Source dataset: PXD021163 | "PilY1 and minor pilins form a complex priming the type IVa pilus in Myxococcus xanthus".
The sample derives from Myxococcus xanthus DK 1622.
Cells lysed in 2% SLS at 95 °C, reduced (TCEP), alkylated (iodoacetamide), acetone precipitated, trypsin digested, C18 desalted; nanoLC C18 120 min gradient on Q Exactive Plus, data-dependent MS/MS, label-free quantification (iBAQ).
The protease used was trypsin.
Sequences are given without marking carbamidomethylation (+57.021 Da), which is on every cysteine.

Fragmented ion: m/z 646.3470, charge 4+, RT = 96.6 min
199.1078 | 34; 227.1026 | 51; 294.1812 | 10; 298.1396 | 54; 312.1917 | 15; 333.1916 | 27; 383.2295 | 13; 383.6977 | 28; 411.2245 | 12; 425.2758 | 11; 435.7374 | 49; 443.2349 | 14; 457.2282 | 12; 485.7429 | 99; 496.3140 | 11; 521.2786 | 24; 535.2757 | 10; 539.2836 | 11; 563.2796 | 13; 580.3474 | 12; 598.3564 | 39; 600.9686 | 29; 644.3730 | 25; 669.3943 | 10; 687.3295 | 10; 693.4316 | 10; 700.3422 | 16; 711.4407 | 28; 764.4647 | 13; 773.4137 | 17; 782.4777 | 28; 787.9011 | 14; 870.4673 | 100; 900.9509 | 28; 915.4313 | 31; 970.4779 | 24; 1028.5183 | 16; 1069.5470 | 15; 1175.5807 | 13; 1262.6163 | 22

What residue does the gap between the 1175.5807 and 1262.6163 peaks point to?
A gap of 87.0356 fits serine (S), residue mass 87.0320.

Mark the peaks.
298.1396 [internal APE]; 598.3564 [b6+]; 915.4313 [y7+]; 600.9686 [y15+++]; 711.4407 [b7+]; 900.9509 [y15++]; 782.4777 [b8+]; 333.1916 [y2+]; 1262.6163 [y10+]; 1028.5183 [y8+]; 700.3422 [y5+]; 312.1917 [internal PTL]; 787.9011 [y13++]; 383.2295 [b8-NH3++]; 764.4647 [b8-H2O+]; 563.2796 [y4+]; 1175.5807 [y9+]; 580.3474 [b6-H2O+]; 411.2245 [internal LAPE]; 496.3140 [internal PTLLA]; 539.2836 [internal PEALQ]; 425.2758 [internal PTLL]; 687.3295 [y11-NH3++]; 693.4316 [b7-H2O+]; 294.1812 [internal PTL-H2O]

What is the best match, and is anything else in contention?
ASKPTLLAPEALQSFLSQHTEWK - 0.99

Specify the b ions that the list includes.
b6, b7 and b8.

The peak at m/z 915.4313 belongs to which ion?
The peak at m/z 915.4313 is assigned to y7+, which represents the last 7 residues (SQHTEWK), charge 1+.